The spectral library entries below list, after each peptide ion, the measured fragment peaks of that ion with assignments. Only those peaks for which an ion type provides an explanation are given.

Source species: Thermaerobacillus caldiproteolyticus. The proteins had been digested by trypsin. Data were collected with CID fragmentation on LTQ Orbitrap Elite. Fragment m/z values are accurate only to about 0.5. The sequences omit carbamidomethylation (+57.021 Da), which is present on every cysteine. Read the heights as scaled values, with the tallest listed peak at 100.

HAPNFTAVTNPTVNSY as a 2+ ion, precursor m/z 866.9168
365.1	5	y3-H2O
383.2	10	y3
662.2	14	y6-H2O
668.4	4	b6
680.3	77	y6
681.3	13	y6 isotope
739.3	23	b7
776.4	24	b15 2+ or y7-H2O
794.4	21	y7
795.3	5	y7 isotope
838.5	43	b8
839.4	11	b8 isotope
895.4	14	y8
896.3	5	y8 isotope
939.4	22	b9
940.6	10	b9 isotope
994.5	12	y9
1035.6	6	b10-H2O
1053.5	100	b10
1054.5	35	b10 isotope
1065.5	6	y10
1251.7	8	b12
1350.7	50	b13
ID confidence: 99%